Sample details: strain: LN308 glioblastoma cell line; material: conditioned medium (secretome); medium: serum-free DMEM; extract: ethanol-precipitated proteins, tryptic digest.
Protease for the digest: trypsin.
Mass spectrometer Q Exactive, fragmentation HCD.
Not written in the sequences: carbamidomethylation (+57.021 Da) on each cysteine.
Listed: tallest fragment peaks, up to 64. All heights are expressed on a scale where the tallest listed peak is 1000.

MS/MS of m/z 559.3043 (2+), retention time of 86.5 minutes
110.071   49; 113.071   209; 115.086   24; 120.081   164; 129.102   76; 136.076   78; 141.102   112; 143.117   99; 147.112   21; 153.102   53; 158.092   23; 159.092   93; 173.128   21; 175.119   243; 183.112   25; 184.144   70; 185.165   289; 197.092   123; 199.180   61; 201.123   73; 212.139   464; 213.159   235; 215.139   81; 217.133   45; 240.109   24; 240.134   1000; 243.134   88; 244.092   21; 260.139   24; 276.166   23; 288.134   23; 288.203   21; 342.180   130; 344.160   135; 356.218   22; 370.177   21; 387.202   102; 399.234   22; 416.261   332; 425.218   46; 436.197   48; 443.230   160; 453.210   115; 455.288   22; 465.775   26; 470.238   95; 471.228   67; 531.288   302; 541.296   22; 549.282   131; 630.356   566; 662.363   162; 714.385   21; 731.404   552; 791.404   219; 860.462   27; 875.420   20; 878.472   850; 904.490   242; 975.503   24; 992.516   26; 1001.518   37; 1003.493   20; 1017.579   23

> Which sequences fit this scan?
  [Delta:H(2)C(2)]-VNFTVDQIR, fairly high

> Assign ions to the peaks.
b2 240.134, y7 878.472, y5 630.356, y6 731.404, a2 212.139, y3 416.261, y4 531.288, y1 175.119, imm. F 120.081, b3 387.202, b4-H2O 470.238, int(TV) 201.123, b4-NH3 471.228, y7-H2O 860.462, y8 992.516, int(TV-H2O) 183.112, y1-NH3 158.092, y3-NH3 399.234, y2 288.203, int(TV-CO) 173.128, b3-NH3 370.177, int(DQ) 244.092